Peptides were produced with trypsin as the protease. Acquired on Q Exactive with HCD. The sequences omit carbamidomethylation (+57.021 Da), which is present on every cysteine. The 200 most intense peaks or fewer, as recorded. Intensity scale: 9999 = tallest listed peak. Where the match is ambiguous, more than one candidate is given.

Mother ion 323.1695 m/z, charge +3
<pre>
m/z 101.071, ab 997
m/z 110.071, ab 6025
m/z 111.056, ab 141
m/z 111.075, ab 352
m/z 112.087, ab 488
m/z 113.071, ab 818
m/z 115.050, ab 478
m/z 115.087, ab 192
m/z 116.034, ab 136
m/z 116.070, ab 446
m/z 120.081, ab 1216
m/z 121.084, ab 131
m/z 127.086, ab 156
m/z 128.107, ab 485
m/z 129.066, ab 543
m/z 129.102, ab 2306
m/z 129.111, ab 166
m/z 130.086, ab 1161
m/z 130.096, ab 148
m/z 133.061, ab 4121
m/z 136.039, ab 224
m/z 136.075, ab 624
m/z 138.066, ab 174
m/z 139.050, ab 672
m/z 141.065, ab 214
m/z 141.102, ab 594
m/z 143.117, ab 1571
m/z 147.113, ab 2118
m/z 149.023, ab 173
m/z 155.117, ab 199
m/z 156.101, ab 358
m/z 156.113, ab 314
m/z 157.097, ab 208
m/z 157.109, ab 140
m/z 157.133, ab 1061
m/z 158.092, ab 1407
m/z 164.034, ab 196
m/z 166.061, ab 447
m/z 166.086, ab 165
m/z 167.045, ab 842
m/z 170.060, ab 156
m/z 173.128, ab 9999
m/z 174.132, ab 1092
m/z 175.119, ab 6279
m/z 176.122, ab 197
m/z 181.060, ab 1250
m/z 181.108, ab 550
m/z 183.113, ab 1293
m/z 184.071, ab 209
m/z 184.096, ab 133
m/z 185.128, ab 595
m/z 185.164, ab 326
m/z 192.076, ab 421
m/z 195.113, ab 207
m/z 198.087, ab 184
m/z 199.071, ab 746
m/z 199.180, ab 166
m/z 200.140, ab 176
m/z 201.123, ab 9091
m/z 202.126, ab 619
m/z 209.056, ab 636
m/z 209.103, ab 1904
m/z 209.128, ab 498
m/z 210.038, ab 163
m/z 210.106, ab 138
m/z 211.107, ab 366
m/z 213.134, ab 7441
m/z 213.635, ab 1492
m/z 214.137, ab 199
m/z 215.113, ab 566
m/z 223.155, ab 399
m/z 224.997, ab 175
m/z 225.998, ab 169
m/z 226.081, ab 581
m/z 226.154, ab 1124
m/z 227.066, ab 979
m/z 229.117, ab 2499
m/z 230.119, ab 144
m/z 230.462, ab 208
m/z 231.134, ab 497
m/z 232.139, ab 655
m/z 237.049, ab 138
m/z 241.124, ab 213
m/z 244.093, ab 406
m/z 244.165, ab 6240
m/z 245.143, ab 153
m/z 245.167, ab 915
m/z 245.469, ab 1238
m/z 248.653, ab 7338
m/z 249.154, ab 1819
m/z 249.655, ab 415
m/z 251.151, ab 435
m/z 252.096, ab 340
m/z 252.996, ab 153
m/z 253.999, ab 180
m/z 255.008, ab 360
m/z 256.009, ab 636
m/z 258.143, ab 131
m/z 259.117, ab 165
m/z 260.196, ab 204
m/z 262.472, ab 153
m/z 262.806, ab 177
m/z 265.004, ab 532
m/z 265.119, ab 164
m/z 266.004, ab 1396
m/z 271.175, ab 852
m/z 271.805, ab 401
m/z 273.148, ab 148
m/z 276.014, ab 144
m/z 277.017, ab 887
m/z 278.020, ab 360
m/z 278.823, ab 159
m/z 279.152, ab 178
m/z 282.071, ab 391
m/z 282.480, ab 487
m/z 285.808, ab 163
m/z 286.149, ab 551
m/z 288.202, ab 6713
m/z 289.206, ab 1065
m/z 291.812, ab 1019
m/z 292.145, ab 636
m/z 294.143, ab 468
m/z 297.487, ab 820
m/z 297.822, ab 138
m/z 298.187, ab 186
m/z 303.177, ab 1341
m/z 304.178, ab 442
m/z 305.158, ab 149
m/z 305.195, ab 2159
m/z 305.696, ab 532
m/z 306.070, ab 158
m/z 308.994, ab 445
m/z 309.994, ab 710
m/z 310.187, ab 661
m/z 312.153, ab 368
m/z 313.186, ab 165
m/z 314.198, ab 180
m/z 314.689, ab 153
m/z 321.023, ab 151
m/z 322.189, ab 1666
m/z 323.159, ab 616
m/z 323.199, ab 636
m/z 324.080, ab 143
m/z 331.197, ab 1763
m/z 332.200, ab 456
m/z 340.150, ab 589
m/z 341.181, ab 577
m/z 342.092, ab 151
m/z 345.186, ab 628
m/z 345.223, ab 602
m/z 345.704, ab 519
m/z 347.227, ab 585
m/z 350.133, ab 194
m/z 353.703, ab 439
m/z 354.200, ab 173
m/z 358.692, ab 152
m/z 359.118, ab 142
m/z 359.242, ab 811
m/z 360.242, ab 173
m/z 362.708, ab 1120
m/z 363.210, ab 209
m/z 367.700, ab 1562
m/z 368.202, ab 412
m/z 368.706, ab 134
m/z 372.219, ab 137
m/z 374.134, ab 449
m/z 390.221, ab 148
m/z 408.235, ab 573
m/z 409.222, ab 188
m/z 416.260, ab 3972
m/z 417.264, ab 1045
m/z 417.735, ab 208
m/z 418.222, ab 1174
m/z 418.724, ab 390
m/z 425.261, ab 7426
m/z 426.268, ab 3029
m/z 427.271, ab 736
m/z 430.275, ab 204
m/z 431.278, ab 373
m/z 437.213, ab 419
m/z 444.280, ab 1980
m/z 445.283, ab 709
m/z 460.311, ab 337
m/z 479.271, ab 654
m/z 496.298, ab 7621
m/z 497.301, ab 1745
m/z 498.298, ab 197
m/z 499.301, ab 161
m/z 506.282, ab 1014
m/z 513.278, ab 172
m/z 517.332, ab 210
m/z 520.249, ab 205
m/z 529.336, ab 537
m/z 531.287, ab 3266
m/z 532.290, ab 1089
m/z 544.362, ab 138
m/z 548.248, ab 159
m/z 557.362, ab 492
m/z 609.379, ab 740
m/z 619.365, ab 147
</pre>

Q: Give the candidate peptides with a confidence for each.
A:
1) DQDLAHLR | high, 99%

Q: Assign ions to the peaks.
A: 496.298 y4+, 213.134 y3++, 425.261 y3+, 248.653 y4++, 288.202 y2+, 175.119 y1+, 110.071 imm(H), 426.268 y3+ 13C, 305.195 y5++, 249.154 y4++ 13C, 497.301 y4+ 13C, 322.189 int LAH, 213.635 y3++ 13C, 158.092 y1-NH3+, 418.222 y7-NH3++, 362.708 y6++, 289.206 y2+ 13C, 101.071 imm(Q), 227.066 b2-NH3+, 271.175 y2-NH3+, 609.379 y5+, 427.271 y3+ 13C2, 479.271 y4-NH3+, 226.081 b2-H2O+, 408.235 y3-NH3+, 305.696 y5++ 13C, 112.087 imm(R-NH3), 353.703 y6-H2O++, 437.213 int DLAH, 249.655 y4++ 13C2, 244.093 b2+, 418.724 y7-NH3++ 13C, 111.075 imm(H) 13C, 363.210 y6++ 13C, 417.735 y7-H2O++, 214.137 y3++ 13C2, 176.122 y1+ 13C, 342.092 b3-NH3+, 359.118 b3+, 157.109 y1-H2O+

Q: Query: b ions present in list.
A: b2 and b3.

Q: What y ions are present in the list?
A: y1, y2, y3, y4, y5 and y6.

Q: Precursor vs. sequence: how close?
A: Calc. m/z 323.1700, error -1.7 ppm.

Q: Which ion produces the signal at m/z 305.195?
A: Ion: y5++. m/z: 305.195. Corresponds to the last 5 residues (LAHLR), charge 2+.